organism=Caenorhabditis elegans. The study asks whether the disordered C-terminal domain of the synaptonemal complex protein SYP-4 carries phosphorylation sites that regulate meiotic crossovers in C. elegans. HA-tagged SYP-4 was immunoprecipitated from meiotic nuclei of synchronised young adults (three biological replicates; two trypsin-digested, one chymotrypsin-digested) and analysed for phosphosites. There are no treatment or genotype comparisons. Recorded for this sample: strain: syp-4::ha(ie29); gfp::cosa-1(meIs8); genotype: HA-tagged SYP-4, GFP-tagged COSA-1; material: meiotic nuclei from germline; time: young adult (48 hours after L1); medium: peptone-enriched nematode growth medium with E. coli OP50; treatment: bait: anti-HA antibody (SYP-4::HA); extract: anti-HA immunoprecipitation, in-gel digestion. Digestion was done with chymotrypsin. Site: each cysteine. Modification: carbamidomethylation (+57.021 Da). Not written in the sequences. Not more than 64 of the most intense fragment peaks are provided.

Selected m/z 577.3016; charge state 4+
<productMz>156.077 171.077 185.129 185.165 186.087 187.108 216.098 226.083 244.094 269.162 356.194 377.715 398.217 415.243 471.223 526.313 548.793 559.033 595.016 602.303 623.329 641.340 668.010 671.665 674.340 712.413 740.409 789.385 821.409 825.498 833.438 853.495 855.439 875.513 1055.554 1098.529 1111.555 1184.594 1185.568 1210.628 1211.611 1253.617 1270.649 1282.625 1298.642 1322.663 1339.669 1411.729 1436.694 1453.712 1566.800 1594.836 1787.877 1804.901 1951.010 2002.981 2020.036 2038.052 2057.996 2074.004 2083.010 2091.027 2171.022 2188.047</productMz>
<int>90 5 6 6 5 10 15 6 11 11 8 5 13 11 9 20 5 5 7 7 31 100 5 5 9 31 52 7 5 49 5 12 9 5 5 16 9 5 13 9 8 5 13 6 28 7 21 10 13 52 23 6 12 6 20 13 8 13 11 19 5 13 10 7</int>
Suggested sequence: RGPSKDVINEVERNLQDSLH
Probability: 99%
Also possible: -
Modified residues: none
Chemical formula: C96H160N32O34
Calculated monoisotopic mass: 2305.1775 Da
Mass error: -0.1 ppm
Explained intensity: 66%
Bond coverage: 13 of 19
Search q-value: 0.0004
From protein: T-complex protein 1 subunit gamma (cct-3, Q9N4J8)
Position in protein: 379-398
Termini: one end was not made by the enzyme
Order taken from the database: R1-S4, E12-N14, L15-Q16
Identified fragments:
  641.340 b6+
  156.077 y1+
  740.409 b7+
  1453.712 y12+
  825.498 a8+
  623.329 b6-H2O+
  712.413 a7+
  1566.800 y13+
  1339.669 y11+
  1951.010 b17+
  526.313 b5+
  216.098 NE-CO internal
  2038.052 b18+
  398.217 b4+
  1436.694 y12-NH3+
  853.495 b8+
  269.162 y2+
  244.094 NE internal
  1210.628 y10+
  1111.555 y9+
  471.223 y4+
  356.194 y3+
  2020.036 b18-H2O+
  226.083 NE-H2O internal
  1594.836 b14+
  833.438 y14++
  548.793 b10++